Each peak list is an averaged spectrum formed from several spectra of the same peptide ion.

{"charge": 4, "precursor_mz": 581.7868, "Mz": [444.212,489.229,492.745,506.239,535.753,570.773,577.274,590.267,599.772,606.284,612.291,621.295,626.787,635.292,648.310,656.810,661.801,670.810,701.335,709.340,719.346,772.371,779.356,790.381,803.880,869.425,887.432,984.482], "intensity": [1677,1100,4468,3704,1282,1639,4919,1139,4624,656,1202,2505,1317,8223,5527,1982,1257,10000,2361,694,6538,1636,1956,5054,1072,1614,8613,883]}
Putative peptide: KGEEEKPAAEEAAPPAAAATEEK - 99%
PTMs: none | Chemical formula: C98H158N26O39 | Matched intensity: 79%
Peak identities: 670.810 (b13 2+), 887.432 (y9), 635.292 (b12 2+), 719.346 (y7), 648.310 (y6), 790.381 (y8), 577.274 (y5), 599.772 (b11 2+), 492.745 (y10 2+), 506.239 (y4), 701.335 (b6), 772.371 (y8-H2O), 869.425 (b8), 661.801 (b13-H2O 2+), 984.482 (y10)

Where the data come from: The sample under study is from Zea mays. Fragmentation mode: CID.